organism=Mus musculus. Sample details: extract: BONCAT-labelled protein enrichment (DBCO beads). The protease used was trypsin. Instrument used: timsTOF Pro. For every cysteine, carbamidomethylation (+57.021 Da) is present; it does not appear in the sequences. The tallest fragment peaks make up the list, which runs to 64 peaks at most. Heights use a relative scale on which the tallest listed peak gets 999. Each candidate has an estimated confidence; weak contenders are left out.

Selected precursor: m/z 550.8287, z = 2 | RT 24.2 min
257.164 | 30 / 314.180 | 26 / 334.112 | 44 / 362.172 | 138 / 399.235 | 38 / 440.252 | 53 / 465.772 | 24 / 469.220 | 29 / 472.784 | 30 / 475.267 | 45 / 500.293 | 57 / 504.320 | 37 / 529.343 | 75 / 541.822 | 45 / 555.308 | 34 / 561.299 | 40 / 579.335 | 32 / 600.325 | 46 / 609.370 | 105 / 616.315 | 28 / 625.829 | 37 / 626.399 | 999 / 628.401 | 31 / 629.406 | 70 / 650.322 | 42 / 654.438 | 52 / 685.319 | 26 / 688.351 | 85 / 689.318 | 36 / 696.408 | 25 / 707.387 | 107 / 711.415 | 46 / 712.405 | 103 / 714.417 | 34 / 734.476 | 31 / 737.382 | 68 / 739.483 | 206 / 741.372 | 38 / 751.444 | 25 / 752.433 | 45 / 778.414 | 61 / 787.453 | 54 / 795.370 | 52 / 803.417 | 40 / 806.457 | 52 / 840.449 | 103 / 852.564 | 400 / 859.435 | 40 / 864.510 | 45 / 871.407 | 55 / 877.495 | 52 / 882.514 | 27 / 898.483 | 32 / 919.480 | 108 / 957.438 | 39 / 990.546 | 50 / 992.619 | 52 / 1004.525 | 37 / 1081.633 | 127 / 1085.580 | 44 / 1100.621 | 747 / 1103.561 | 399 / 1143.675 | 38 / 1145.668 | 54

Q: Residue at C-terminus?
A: Arginine [R].

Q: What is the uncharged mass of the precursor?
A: Mass (neutral) 1099.643 Da, computed as (m/z − 1.00728) × 2.

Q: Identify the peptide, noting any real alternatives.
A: TM(ox)LLPLLQR
How sure: high
Other possibilities: none close

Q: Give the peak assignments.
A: 362.172 b3, 399.235 y3-NH3, 475.267 b4, 529.343 y4, 541.822 precursor-H2O 2+, 609.370 y5-NH3, 626.399 y5, 734.476 b7-CH4SO, 739.483 y6, 852.564 y7

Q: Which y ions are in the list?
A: y4, y5, y6 and y7.

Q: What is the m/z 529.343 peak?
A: Identity of m/z 529.343: y4 - the last 4 residues (LLQR), charge 1+.

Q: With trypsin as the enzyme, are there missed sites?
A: It has none.